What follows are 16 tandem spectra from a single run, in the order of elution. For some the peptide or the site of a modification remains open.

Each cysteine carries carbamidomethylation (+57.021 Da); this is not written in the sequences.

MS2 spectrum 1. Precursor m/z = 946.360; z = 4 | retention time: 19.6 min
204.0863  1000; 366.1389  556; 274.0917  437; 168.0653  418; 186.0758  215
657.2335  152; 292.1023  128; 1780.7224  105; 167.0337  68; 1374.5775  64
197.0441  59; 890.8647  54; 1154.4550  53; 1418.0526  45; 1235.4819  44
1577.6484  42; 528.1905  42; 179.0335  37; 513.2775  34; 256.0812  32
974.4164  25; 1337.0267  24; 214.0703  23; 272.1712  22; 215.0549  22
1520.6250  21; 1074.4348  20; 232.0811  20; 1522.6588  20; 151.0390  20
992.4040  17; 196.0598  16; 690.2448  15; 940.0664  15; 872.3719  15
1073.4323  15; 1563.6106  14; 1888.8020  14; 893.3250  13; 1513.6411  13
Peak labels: no assignments
Matches: not identified

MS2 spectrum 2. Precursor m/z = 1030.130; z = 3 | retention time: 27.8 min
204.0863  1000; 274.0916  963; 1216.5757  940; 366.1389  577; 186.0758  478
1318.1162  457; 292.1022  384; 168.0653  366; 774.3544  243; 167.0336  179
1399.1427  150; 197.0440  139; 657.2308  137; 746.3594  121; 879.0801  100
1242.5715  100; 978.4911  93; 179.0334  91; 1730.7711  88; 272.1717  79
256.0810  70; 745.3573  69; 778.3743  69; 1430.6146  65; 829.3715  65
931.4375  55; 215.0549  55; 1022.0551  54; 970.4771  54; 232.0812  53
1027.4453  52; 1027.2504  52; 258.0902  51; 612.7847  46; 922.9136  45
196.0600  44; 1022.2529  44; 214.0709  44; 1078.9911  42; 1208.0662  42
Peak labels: no assignments
Matches: no peptide assigned

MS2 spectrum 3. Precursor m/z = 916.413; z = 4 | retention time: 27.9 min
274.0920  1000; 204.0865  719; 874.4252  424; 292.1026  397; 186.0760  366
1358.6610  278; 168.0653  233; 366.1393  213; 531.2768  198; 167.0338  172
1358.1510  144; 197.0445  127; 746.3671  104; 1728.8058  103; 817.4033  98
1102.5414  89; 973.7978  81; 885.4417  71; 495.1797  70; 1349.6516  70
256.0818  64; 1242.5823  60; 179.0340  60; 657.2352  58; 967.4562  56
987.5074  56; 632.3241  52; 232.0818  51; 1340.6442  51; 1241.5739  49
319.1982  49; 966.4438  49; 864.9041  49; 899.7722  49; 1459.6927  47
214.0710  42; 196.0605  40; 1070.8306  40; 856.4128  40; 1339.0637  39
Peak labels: 319.1982 y3 +ATK, 531.2768 y5 +PD, 632.3241 y6 +T, 746.3671 y7 +N, 817.4033 y8 +A, 874.4252 y9 +G, 987.5074 y10 +I, 1102.5414 y11 +D, 885.4417 b9, 1241.5739 b13, 1340.6442 b14 +V, 1728.8058 b18, 864.9041 b18^2+, 856.4128 y9-H2O, 168.0653 oxonium HexNAc-2H2O, 186.0760 oxonium HexNAc-H2O, 204.0865 oxonium HexNAc, 274.0920 oxonium NeuAc-H2O, 292.1026 oxonium NeuAc, 366.1393 oxonium HexHexNAc, 657.2352 oxonium HexHexNAcNeuAc, 1358.1510 Y0^2+, 1459.6927 Y1^2+, 1242.5823 b13 iso1, 1358.6610 Y0^2+ iso1
Matches:
  ATSSPGLRDGSPDVTTADIGANTPDATK with O-linked sugar of composition HexNAc1Hex1NeuAc2 (+947.323 Da) (unlocalised) 90%

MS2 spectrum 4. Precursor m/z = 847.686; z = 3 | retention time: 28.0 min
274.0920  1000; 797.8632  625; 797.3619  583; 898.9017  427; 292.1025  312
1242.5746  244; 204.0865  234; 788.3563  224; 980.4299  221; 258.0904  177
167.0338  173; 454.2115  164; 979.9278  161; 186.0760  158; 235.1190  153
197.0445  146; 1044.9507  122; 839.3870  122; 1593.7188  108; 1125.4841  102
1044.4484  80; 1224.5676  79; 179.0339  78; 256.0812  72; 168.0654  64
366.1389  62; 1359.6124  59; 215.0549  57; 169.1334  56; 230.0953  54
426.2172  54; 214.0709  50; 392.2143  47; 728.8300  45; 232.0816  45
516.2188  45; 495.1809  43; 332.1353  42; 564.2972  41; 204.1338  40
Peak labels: no assignments
Matches: no reliable match

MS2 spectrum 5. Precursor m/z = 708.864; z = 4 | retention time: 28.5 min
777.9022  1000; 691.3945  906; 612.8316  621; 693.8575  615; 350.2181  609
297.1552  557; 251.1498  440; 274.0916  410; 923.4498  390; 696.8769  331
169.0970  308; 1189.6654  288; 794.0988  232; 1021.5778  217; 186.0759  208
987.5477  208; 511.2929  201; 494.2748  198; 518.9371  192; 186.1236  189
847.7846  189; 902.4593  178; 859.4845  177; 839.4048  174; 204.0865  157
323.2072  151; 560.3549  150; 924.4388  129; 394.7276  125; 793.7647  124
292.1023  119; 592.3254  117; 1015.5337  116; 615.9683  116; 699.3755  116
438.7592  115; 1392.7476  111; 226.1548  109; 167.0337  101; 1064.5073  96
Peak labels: 699.3755 y6, 1021.5778 y9 +PPK, 511.2929 y9^2+, 1189.6654 y11 +PA, 251.1498 b2 +LH, 350.2181 b3 +V, 560.3549 b5 +PL, 691.3945 b6 +M, 394.7276 b7^2+ +P, 859.4845 b8 +A, 987.5477 b9 +Q, 494.2748 b9^2+, 186.0759 oxonium HexNAc-H2O, 204.0865 oxonium HexNAc, 274.0916 oxonium NeuAc-H2O, 292.1023 oxonium NeuAc, 793.7647 Y1^3+, 169.0970 internal PA, 226.1548 internal PK, 297.1552 internal PAQ, 323.2072 internal PPK, 794.0988 Y1^3+ iso1
Matches:
  LHVPLMPAQPAPPKPQPTTR plus O-linked sugar of composition HexNAc1Hex1NeuAc1 (+656.228 Da), site not determined 90%

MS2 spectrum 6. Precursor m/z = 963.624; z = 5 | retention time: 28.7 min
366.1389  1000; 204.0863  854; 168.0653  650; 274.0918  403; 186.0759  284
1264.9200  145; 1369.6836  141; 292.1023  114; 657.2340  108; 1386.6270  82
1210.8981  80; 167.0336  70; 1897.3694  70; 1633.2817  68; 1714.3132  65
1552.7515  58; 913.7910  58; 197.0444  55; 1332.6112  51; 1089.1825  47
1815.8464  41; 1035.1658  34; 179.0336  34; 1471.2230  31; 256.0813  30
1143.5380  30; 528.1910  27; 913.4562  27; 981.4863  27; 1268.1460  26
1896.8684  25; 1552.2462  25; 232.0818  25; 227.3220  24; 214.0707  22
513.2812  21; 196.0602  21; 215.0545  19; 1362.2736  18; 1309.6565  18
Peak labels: no assignments
Matches: unassigned

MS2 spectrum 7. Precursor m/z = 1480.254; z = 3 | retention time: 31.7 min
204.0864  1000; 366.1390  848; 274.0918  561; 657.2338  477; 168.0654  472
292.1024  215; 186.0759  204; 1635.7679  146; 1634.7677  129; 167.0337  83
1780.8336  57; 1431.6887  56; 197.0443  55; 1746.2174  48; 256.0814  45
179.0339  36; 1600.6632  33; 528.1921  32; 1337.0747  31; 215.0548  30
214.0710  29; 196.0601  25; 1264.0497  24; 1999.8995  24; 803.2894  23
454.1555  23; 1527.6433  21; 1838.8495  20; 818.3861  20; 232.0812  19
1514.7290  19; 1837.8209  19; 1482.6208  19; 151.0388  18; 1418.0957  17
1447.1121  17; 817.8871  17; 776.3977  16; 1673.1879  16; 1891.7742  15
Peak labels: no assignments
Matches: no peptide assigned

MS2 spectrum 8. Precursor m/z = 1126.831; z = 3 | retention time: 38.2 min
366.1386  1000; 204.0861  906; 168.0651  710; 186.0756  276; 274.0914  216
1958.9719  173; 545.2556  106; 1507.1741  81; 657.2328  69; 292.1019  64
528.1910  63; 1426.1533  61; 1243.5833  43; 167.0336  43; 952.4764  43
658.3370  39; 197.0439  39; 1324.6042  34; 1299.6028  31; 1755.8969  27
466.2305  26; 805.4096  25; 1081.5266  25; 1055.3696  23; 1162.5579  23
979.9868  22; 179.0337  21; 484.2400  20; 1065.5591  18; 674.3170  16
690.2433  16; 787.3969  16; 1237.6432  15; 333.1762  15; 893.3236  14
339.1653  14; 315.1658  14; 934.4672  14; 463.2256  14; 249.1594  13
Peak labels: 333.1762 y3 +EGK, 545.2556 y5 +PD, 658.3370 y6 +L, 805.4096 y7 +F, 952.4764 y8 +F, 1065.5591 y9 +I, 1237.6432 y11 +TA, 315.1658 y3-H2O, 674.3170 b7-NH3, 787.3969 b8-NH3, 934.4672 b9-NH3, 1081.5266 b10-NH3, 249.1594 a2, 168.0651 oxonium HexNAc-2H2O, 186.0756 oxonium HexNAc-H2O, 204.0861 oxonium HexNAc, 366.1386 oxonium HexHexNAc, 528.1910 oxonium Hex2HexNAc, 979.9868 Y1^2+, 1162.5579 Y3^2+, 1243.5833 Y4^2+, 1324.6042 Y5^2+, 1755.8969 Y0, 1958.9719 Y1
Matches:
  YLGNATAIFFLPDEGK plus an N-glycan near 1623 Da; its composition is open 90%

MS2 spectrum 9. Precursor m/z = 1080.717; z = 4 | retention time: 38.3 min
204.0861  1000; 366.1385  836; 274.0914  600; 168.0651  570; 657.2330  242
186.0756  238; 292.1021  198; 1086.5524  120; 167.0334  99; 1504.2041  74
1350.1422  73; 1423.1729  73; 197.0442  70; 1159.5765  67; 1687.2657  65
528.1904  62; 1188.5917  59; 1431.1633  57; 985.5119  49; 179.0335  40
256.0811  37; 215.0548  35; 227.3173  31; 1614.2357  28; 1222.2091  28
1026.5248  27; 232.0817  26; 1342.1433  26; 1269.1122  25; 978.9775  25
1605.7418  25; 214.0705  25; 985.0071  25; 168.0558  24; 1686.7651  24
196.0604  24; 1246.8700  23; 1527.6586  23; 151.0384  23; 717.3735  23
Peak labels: no assignments
Matches: none found

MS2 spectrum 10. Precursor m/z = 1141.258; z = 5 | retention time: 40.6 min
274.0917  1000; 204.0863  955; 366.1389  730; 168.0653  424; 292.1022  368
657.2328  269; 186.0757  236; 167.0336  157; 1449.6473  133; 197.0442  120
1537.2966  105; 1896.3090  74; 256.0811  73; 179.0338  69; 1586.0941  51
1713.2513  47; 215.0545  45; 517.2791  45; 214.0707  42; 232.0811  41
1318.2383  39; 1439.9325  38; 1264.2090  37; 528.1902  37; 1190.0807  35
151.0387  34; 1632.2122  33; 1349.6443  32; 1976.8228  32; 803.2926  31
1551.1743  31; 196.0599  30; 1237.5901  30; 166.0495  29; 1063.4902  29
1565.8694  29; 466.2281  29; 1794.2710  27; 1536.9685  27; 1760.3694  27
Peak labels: no assignments
Matches: unassigned

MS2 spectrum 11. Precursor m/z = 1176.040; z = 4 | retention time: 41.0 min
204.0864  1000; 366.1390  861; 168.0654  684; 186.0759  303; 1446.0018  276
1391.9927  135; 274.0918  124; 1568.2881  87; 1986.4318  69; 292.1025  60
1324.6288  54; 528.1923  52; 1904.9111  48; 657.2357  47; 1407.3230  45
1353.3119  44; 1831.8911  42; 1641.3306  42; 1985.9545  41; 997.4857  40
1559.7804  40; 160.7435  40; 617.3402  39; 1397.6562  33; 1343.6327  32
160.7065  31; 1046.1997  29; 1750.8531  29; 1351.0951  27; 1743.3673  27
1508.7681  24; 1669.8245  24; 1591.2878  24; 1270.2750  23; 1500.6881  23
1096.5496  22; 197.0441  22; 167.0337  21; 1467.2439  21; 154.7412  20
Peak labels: no assignments
Matches: unidentified

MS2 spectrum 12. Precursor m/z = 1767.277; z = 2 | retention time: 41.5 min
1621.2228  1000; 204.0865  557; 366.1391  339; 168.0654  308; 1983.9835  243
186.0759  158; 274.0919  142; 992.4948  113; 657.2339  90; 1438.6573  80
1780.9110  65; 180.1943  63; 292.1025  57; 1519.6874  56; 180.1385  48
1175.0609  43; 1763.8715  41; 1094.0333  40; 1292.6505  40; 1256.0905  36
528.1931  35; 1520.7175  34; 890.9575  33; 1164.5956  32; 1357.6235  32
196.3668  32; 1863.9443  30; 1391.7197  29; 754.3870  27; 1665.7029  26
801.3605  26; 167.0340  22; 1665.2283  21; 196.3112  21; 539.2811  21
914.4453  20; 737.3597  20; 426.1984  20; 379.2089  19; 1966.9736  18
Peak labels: 754.3870 y6, 801.3605 b7, 914.4453 b8 +I, 1164.5956 b10 +LH, 1292.6505 b11 +Q, 1391.7197 b12 +V, 737.3597 y6-NH3, 426.1984 b4-H2O, 539.2811 b5-H2O, 168.0654 oxonium HexNAc-2H2O, 186.0759 oxonium HexNAc-H2O, 204.0865 oxonium HexNAc, 274.0919 oxonium NeuAc-H2O, 292.1025 oxonium NeuAc, 366.1391 oxonium HexHexNAc, 528.1931 oxonium Hex2HexNAc, 657.2339 oxonium HexHexNAcNeuAc, 890.9575 Y0^2+, 992.4948 Y1^2+, 1094.0333 Y2^2+, 1175.0609 Y3^2+, 1256.0905 Y4^2+, 1780.9110 Y0, 1983.9835 Y1, 379.2089 internal LHQ
Matches:
  DLQSLEDILHQVEN[Glycan:HexNAc4Hex4NeuAc1]K isolated at M+1 90%
Molecular formula: C143H234N26O76; Calculated monoisotopic mass: 3531.5245 Da; Order not shown by the fragments: D1-D7, E13-K15

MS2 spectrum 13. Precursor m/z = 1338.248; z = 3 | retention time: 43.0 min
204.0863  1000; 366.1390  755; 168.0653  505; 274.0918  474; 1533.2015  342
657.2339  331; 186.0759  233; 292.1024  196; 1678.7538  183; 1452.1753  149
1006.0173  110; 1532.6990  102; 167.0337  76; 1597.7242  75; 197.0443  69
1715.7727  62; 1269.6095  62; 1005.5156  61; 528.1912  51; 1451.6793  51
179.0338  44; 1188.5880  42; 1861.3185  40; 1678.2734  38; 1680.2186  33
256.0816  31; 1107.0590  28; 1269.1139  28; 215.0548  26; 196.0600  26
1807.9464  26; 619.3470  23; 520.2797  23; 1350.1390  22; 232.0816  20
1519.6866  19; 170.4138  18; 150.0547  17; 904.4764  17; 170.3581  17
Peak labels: no assignments
Matches: none found

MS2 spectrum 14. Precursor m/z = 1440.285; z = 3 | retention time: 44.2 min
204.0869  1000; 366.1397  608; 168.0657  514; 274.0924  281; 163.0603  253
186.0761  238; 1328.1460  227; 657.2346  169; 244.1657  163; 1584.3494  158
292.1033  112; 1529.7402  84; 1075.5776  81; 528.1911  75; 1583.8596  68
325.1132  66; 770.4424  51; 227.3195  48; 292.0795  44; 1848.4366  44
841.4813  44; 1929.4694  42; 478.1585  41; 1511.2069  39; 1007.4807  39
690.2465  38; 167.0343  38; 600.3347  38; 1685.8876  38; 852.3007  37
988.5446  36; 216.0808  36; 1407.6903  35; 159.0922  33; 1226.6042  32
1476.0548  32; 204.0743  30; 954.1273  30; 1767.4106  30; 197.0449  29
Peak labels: 244.1657 y2 +PK, 600.3347 y5 +EQV, 770.4424 y7 +GL, 841.4813 y8 +A, 988.5446 y9 +F, 1075.5776 y10 +S, 292.0795 b2 +CM, 478.1585 b3 +W, 168.0657 oxonium HexNAc-2H2O, 186.0761 oxonium HexNAc-H2O, 204.0869 oxonium HexNAc, 366.1397 oxonium HexHexNAc, 528.1911 oxonium Hex2HexNAc, 1007.4807 Y3^3+, 1226.6042 Y0^2+, 1328.1460 Y1^2+, 159.0922 imm W
Matches:
  CMWSSALNSLNLSFAGLEQVPK plus an N-glycan near 1865 Da; its composition is open, taking the precursor as the M+2 isotope peak 90%

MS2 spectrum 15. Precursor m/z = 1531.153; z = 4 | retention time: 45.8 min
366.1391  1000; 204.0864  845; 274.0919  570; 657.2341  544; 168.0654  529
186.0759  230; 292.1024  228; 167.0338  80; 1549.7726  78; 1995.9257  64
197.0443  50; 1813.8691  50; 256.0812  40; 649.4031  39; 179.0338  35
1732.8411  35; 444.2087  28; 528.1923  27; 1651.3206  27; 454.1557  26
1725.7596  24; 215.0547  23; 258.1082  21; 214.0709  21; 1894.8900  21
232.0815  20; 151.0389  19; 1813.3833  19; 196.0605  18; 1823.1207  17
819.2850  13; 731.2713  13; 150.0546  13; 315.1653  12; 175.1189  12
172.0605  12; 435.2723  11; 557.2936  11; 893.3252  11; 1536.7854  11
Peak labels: 175.1189 y1 +R, 435.2723 y3 +FL, 649.4031 y5 +TI, 315.1653 b3 +SVQ, 444.2087 b4 +E, 557.2936 b5 +I, 168.0654 oxonium HexNAc-2H2O, 186.0759 oxonium HexNAc-H2O, 204.0864 oxonium HexNAc, 274.0919 oxonium NeuAc-H2O, 292.1024 oxonium NeuAc, 366.1391 oxonium HexHexNAc, 528.1923 oxonium Hex2HexNAc, 657.2341 oxonium HexHexNAcNeuAc, 1549.7726 Y1^2+, 1651.3206 Y2^2+, 258.1082 internal QE
Matches:
  SVQEIQATFFYFTPN[Glycan:HexNAc6Hex7NeuAc3]KTEDTIFLR 90%
Molecular formula: C258H398N40O129; Calculated monoisotopic mass: 6120.5813 Da; Order not shown by the fragments: S1-Q3, Q6-D19, T20-I21, F22-L23

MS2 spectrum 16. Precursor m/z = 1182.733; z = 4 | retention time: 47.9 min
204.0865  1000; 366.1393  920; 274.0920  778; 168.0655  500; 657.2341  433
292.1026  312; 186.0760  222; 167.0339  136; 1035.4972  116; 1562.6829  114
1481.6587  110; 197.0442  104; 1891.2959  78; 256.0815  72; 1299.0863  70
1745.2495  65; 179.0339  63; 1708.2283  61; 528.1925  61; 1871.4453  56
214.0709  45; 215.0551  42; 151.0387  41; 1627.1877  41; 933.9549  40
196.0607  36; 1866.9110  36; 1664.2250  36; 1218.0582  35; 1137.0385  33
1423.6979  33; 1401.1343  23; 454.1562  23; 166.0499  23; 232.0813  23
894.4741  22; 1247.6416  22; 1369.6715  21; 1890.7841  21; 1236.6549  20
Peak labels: no assignments
Matches: unassigned

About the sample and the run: Proteins digested either in solution (ISD) or by protein aggregation capture (PAC); optional plasma pretreatments coded SMSC and RPR; LC-MS/MS proteomics. Conditions of this sample: material: plasma. The enzyme used for digestion was trypsin. The spectra were recorded with HCD fragmentation.